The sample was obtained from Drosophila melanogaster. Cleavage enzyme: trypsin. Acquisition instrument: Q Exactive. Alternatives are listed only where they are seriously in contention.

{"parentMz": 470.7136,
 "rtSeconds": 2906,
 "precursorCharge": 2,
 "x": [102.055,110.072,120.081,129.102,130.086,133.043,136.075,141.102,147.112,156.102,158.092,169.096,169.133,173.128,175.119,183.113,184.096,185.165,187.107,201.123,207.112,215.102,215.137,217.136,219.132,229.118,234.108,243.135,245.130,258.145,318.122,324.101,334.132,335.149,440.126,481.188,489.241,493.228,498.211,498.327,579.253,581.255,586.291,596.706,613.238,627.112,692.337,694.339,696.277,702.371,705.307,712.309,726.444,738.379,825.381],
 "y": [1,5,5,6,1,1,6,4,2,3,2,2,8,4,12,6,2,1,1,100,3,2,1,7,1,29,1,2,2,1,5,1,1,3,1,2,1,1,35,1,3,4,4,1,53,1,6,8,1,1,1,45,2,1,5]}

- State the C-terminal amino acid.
  It is arginine (R).

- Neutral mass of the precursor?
  Take the m/z, subtract 1.00728, multiply what remains by 2, and you get 939.413 Da.

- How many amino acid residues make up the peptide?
  Residue count: 7.

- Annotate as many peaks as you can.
  175.12 is y1 +R, 335.15 is y2 +C(cam), 498.21 is y3 +Y, 613.24 is y4 +D, 712.31 is y5 +V, 229.12 is b2 +DL, 158.09 is y1-NH3, 318.12 is y2-NH3, 481.19 is y3-NH3, 201.12 is a2, 187.11 is internal VD-CO, 215.10 is internal VD, 324.10 is internal YC(cam), 133.04 is immonium C(cam), 136.08 is immonium Y

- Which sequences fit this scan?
  DLVDYC(cam)R
Probability: 0.99

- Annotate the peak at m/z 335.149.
  The peak at m/z 335.149 is the ion y2, which here means the last 2 residues (CR), charge 1+.